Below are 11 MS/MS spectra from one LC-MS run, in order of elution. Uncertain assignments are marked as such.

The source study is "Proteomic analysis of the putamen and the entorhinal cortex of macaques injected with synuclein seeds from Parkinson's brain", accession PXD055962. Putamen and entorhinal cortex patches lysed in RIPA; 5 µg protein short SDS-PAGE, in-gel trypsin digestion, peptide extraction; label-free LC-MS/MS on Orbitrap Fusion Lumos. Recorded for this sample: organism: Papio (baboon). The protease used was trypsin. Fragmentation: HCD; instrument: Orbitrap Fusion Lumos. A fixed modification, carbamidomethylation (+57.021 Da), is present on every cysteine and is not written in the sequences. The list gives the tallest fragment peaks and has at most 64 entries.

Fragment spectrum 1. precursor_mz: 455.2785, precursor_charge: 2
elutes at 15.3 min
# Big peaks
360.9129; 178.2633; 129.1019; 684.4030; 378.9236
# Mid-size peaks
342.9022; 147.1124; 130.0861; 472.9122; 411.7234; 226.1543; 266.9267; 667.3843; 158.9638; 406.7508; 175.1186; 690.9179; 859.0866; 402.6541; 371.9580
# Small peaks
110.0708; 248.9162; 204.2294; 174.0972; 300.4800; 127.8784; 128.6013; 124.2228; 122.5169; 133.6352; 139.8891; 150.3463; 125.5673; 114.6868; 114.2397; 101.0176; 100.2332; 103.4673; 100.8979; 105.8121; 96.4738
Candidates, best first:
* KPVPLEAR - moderate
Fragment annotation:
mz,ion
175.1186,y1
226.1543,b2
667.3843,y6-NH3
684.4030,y6

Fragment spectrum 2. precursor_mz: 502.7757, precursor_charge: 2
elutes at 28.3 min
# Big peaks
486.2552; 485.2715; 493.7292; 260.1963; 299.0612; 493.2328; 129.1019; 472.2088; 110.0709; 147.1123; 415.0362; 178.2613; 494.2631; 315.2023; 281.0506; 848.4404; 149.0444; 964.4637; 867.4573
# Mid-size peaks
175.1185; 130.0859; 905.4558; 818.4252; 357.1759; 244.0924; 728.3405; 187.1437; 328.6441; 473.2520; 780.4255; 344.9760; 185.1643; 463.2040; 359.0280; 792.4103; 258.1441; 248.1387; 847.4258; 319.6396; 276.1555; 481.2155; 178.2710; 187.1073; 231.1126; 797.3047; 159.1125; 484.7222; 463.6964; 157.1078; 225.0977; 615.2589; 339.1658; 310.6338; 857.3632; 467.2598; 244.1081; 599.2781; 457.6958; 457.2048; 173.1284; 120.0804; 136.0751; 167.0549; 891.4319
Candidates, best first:
* RPFVGCLR - strong
Error: -1.7 ppm
Fragment annotation:
mz,ion
120.0804,Imm-F
157.1078,y1-H2O
175.1185,y1
494.2631,precursor-NH3^2
848.4404,y7

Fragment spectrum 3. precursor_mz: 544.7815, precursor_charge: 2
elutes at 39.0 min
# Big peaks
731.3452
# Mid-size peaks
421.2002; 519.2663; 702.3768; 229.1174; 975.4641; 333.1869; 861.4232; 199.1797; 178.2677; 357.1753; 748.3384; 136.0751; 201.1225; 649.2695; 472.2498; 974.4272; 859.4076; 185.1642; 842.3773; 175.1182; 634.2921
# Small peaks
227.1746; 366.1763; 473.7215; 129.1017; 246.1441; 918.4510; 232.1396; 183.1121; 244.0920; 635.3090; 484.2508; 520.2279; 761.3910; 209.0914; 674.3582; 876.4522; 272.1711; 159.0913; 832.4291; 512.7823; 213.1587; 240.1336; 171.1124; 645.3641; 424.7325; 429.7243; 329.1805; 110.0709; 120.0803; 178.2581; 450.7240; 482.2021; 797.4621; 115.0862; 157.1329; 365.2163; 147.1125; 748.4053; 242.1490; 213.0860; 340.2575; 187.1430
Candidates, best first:
* LGSEGEDLIR - strong
Error: -2.3 ppm
Fragment annotation:
mz,ion
171.1124,b2
175.1182,y1
240.1336,b3-H2O
450.7240,y8-H2O^2
702.3768,y6
918.4510,y8
975.4641,y9
Apparently also in the isolation window: LDQPDWTGR, 2+, precursor 544.26. Ions: b2 229.1174, y2 232.1396, y3 333.1869, b3 357.1753, y4 519.2663, y5 634.2921, y6 731.3452, y7 859.4076, y8 974.4272

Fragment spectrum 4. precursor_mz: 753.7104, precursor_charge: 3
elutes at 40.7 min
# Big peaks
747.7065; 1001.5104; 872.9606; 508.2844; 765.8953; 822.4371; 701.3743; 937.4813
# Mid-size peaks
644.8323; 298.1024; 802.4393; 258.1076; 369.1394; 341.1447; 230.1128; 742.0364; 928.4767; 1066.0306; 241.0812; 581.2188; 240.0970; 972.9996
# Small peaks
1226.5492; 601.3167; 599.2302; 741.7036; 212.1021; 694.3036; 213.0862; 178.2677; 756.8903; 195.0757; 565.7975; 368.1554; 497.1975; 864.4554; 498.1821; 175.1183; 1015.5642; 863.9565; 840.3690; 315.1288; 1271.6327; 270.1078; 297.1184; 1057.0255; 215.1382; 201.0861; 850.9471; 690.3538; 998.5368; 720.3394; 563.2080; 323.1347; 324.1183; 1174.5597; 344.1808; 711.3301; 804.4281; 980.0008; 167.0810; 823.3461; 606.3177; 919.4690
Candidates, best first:
* QEGAETLELSADGRPVTTQTR - very strong
Error: -2.0 ppm
Fragment annotation:
mz,ion
175.1183,y1
201.0861,internal AE
215.1382,internal TL
230.1128,a2
240.0970,b2-H2O
241.0812,b2-NH3
258.1076,b2
297.1184,b3-H2O
298.1024,b3-NH3
315.1288,b3
344.1808,internal ETL
368.1554,b4-H2O
369.1394,b4-NH3
497.1975,b5-H2O
498.1821,b5-NH3
508.2844,y9^2
565.7975,y10^2
599.2302,b6-NH3
601.3167,y11^2
606.3177,y5
644.8323,y12^2
701.3743,y13^2
711.3301,b7-H2O
720.3394,b14-H2O^2
747.7065,precursor-H2O^3
756.8903,y14-H2O^2
765.8953,y14^2
802.4393,y7
822.4371,y15^2
840.3690,b8-H2O
863.9565,y16-H2O^2
864.4554,y16-NH3^2
872.9606,y16^2
928.4767,y17-H2O^2
937.4813,y17^2
972.9996,y18^2
998.5368,y9-NH3
1001.5104,y19^2
1015.5642,y9
1057.0255,y20-H2O^2
1066.0306,y20^2
1226.5492,b12-H2O
1271.6327,y12-NH3

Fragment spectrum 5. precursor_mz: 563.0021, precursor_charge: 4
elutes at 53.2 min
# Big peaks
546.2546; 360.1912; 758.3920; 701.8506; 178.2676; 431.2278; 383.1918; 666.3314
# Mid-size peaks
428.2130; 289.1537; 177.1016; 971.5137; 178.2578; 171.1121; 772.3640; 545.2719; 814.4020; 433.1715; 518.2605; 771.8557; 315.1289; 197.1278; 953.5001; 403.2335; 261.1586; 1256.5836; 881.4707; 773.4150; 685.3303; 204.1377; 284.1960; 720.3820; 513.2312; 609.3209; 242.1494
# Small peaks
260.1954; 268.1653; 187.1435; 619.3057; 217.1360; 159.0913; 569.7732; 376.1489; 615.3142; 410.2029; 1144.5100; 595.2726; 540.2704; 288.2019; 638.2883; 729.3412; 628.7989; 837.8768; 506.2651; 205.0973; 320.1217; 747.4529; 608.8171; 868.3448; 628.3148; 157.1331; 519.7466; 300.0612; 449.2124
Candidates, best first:
* GFDQQMSSMVIEHMASHGTR - strong
Error: -1.4 ppm
Fragment annotation:
mz,ion
177.1016,a2
205.0973,b2
320.1217,b3
513.2312,y9^2
569.7732,y10^2
619.3057,y11^2
628.3148,y6
771.8557,y14^2
772.3640,y14^2 13C
Apparently also in the isolation window: IGAADYQPTEQDILR, 3+, precursor 563.95. Ions: b2 171.1121, b3 242.1494, y2 288.2019, b5 428.2130, y6 773.4150, y8 971.5137

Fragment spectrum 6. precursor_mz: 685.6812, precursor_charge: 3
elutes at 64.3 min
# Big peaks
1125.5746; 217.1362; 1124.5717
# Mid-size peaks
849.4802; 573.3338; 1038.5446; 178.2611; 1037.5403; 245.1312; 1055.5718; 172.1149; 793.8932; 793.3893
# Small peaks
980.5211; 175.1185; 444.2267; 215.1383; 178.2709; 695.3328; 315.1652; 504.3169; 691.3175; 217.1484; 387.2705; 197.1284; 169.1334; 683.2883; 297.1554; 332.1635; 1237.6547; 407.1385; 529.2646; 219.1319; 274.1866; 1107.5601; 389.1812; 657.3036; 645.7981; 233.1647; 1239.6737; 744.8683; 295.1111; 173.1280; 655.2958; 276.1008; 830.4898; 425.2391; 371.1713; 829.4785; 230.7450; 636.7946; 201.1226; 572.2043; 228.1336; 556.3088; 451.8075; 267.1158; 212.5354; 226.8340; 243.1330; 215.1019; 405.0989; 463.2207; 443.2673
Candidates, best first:
* ELLNPVVEFVSHPSATCR - strong
Error: -1.8 ppm
Fragment annotation:
mz,ion
175.1185,y1
215.1383,a2
243.1330,b2
636.7946,y11-H2O^2
645.7981,y11^2
691.3175,y6
695.3328,y12^2
744.8683,y13^2
793.3893,y14^2
793.8932,y14^2 13C
Apparently also in the isolation window: MISGMYLGEIVR, 2+, precursor 684.85. Ions: b2 245.1312, y2 274.1866, b3 332.1635, y3 387.2705, b4 389.1812, y5 573.3338, b6 683.2883, y7 849.4802, y8 980.5211, y9 1037.5403, y10 1124.5717, y11 1237.6547

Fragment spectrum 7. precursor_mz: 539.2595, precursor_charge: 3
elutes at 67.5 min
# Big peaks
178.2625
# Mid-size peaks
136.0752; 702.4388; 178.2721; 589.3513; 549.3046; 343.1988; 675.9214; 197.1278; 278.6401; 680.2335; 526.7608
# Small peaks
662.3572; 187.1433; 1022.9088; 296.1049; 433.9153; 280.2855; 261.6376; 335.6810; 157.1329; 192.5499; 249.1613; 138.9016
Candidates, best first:
* CEFQDAYILLSEK - strong
Error: -2.0 ppm
Fragment annotation:
mz,ion
136.0752,Imm-Y
589.3513,y5
680.2335,b5
702.4388,y6

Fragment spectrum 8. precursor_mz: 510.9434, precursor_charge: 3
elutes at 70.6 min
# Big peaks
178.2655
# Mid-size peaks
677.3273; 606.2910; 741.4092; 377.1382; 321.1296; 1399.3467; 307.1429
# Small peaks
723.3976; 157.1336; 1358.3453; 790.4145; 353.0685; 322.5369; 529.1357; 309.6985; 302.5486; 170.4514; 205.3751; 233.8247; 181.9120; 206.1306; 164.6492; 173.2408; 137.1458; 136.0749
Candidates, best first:
* EKDILAAIAADLCK - strong
Error: -2.6 ppm
Fragment annotation:
mz,ion
307.1429,y2
606.2910,y5
677.3273,y6
723.3976,b7-H2O
741.4092,b7
790.4145,y7

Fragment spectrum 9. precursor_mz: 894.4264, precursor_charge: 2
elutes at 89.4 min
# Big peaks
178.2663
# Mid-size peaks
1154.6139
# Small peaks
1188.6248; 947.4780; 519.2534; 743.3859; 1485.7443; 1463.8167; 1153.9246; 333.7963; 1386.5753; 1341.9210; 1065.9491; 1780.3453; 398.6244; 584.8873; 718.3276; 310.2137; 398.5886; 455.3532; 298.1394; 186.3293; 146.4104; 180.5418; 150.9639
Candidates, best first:
* [+42.0106]-MEPAEQLSELVSAEGR - strong
Error: -1.4 ppm
Fragment annotation:
mz,ion
519.2534,y5
743.3859,y14^2
947.4780,y9
1188.6248,y11
1485.7443,y14

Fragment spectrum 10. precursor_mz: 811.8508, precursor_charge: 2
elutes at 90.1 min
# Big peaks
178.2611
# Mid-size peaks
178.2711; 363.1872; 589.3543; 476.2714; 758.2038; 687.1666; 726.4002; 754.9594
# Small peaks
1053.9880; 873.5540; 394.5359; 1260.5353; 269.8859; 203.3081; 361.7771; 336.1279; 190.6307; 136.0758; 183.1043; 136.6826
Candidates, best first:
* TQGYSFFNDAEESK - weak
Fragment annotation:
mz,ion
136.0758,Imm-Y
363.1872,y3
1260.5353,b11

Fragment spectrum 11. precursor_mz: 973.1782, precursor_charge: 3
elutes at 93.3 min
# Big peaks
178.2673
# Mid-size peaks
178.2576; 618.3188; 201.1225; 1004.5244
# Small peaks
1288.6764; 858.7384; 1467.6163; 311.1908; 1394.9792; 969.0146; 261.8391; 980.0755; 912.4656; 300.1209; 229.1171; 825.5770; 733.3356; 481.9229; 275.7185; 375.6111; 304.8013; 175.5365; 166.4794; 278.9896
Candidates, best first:
* DLLPSDVAVALLEAQAGTGHIIDPSTSAR - strong
Error: -2.2 ppm
Fragment annotation:
mz,ion
201.1225,a2
229.1171,b2
300.1209,internal PSD
618.3188,y6
733.3356,y7
912.4656,y18^2
969.0146,y19^2
1004.5244,y20^2
1288.6764,y26^2